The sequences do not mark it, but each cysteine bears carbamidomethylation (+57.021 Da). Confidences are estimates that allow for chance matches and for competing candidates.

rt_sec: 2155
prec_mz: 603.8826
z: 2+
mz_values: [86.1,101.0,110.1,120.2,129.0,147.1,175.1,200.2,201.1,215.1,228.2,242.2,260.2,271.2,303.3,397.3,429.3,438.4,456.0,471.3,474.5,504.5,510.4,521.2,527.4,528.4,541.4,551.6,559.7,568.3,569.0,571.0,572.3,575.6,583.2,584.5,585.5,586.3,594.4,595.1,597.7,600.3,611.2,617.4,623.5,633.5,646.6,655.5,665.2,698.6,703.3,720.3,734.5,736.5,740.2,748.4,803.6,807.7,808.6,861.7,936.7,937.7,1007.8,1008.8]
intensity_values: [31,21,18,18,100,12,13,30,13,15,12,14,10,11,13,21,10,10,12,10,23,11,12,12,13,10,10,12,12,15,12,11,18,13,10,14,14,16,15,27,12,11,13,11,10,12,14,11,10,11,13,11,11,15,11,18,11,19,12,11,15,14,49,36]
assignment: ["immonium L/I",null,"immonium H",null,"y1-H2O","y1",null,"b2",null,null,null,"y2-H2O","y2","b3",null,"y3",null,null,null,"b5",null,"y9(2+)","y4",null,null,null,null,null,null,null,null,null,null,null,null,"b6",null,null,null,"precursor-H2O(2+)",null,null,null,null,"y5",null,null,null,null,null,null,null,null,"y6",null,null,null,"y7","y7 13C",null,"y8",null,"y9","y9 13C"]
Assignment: AKAEALLLHLK
ID confidence: firm
Modified residues: none; Chemical formula: C56H99N15O14; Matched intensity: 46%; Backbone bonds with an ion: 9 of 10; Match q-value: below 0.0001; Source protein: Uncharacterized protein (TGME49_220370, S8F8Q9); Taxon: Toxoplasma gondii; Precursor neutral mass: 1205.751 Da

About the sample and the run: The biological source of the sample is Toxoplasma gondii. Protein cleavage by trypsin. Instrument | Orbitrap Eclipse. Fragment m/z values are accurate only to about 0.5.